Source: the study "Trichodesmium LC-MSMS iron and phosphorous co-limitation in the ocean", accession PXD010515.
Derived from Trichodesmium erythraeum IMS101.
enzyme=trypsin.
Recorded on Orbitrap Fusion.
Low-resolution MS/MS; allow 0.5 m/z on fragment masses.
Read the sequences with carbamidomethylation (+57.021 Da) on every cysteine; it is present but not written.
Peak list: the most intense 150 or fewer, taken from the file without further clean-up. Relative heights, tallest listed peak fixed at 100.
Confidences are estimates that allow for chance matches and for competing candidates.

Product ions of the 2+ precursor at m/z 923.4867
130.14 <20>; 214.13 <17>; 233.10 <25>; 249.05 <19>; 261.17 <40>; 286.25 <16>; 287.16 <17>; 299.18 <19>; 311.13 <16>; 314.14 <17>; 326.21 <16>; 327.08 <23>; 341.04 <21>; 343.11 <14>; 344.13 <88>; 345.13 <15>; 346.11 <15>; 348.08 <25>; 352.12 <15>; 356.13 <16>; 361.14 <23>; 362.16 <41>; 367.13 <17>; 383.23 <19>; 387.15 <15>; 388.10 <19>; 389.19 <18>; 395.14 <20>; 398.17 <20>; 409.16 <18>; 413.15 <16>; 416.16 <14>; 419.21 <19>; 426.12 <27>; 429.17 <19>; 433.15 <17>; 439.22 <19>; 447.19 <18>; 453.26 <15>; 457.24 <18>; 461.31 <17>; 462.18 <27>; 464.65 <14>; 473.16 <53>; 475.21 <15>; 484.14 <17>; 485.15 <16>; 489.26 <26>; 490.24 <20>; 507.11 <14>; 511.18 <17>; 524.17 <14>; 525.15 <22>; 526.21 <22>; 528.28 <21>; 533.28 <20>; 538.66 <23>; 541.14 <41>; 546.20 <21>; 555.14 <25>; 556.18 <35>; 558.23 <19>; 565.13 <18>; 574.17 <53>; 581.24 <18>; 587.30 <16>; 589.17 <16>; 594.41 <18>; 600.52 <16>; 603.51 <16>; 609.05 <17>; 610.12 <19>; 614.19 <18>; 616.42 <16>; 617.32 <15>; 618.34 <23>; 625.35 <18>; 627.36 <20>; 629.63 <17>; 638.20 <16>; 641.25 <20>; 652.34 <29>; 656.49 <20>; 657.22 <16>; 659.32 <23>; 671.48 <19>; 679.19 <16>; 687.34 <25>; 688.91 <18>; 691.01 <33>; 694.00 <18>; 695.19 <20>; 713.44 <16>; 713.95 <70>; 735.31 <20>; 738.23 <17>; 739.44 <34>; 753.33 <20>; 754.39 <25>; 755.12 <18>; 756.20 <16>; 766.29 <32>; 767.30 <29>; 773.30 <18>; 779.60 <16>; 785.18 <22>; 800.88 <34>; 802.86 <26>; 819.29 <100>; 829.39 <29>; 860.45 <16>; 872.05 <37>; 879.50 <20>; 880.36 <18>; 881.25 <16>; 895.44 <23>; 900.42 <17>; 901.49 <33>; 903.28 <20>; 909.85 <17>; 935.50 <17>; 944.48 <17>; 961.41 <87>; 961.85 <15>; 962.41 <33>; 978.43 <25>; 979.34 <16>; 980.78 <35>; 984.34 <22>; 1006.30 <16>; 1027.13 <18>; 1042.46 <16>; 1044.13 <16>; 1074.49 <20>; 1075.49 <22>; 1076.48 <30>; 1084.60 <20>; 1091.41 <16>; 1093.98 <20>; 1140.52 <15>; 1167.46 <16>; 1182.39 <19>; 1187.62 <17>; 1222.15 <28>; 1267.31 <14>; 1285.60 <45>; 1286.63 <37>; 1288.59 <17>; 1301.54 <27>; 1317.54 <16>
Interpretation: TTNASALILPMDETLQK
Probability: 0.90
Calculated mass: 1844.9554 Da
Precursor mass error: +1.9 ppm
Ions assigned: y8 (961.41), y4 (489.26), b8-H2O (754.39), y5 (618.34), b7 (659.32), b6 (546.20), b6-H2O (528.28), y9 (1074.49), b7-H2O (641.25), b4 or y3 (388.10), b3-H2O (299.18), a5 (447.19), b5-H2O (457.24), y10 (1187.62), b5 (475.21)